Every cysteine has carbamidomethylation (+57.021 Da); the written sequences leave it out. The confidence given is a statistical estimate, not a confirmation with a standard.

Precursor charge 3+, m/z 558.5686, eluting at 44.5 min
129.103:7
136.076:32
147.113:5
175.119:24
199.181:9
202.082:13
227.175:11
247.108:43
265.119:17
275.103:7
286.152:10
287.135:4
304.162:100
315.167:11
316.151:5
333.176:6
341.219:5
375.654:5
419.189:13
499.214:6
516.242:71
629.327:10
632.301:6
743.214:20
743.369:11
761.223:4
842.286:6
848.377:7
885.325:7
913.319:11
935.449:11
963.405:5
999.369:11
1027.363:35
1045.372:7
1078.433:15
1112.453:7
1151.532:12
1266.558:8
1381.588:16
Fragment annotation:
y1: 175.12
y2: 304.16
y3: 419.19
y4: 516.24
y5: 629.33
y5(2+): 315.17
y6: 743.37
y10: 1151.53
y11: 1266.56
y12: 1381.59
b6: 761.22
b9: 1045.37
y2-H2O: 286.15
y2-NH3: 287.14
y4-NH3: 499.21
b2-H2O: 275.10
b6-H2O: 743.21
b7-H2O: 842.29
b8-H2O: 913.32
b9-H2O: 1027.36
a2: 265.12
Imm-Y: 136.08
Candidate: EYDDTDVANLPDER + a sodium ion in place of a proton (+21.982 Da) (site open) [fairly high]
Neutral mass: 1672.684 Da

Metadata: Recorded for this sample: organism: Treponema phagedenis; material: cell pellet. Proteolytic enzyme: trypsin. Data acquired on Q Exactive.